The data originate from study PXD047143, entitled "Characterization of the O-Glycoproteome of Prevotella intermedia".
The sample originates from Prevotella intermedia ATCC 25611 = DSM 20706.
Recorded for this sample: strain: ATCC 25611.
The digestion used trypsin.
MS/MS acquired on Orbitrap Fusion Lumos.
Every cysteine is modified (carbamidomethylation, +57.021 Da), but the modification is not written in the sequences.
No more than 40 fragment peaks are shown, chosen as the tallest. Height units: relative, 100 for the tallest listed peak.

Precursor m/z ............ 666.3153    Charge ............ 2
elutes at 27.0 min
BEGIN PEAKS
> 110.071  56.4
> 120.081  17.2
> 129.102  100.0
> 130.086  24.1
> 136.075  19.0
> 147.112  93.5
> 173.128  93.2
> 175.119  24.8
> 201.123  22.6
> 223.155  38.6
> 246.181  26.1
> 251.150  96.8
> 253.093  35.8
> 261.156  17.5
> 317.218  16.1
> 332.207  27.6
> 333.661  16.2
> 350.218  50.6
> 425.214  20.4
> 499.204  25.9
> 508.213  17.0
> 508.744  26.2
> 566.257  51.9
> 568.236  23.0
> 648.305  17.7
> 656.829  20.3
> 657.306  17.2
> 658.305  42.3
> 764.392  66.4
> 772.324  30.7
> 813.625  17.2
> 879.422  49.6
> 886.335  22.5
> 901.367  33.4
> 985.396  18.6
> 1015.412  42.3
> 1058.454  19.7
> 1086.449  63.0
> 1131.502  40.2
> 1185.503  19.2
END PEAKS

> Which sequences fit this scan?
{"SIDHDGFENAVK": "99%"}

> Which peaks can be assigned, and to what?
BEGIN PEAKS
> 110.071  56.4 imm H
> 120.081  17.2 imm F
> 129.102  100.0 y1-H2O
> 130.086  24.1 y1-NH3
> 136.075  19.0 n/a
> 147.112  93.5 y1
> 173.128  93.2 a2
> 175.119  24.8 n/a
> 201.123  22.6 b2
> 223.155  38.6 n/a
> 246.181  26.1 y2
> 251.150  96.8 n/a
> 253.093  35.8 int. DH
> 261.156  17.5 n/a
> 317.218  16.1 y3
> 332.207  27.6 n/a
> 333.661  16.2 n/a
> 350.218  50.6 n/a
> 425.214  20.4 n/a
> 499.204  25.9 b9-H2O²⁺
> 508.213  17.0 b9²⁺
> 508.744  26.2 y9²⁺
> 566.257  51.9 y10²⁺
> 568.236  23.0 b5
> 648.305  17.7 n/a
> 656.829  20.3 n/a
> 657.306  17.2 prec-H2O²⁺
> 658.305  42.3 n/a
> 764.392  66.4 y7
> 772.324  30.7 b7
> 813.625  17.2 n/a
> 879.422  49.6 y8
> 886.335  22.5 n/a
> 901.367  33.4 b8
> 985.396  18.6 n/a
> 1015.412  42.3 b9
> 1058.454  19.7 a10
> 1086.449  63.0 b10
> 1131.502  40.2 y10
> 1185.503  19.2 b11
END PEAKS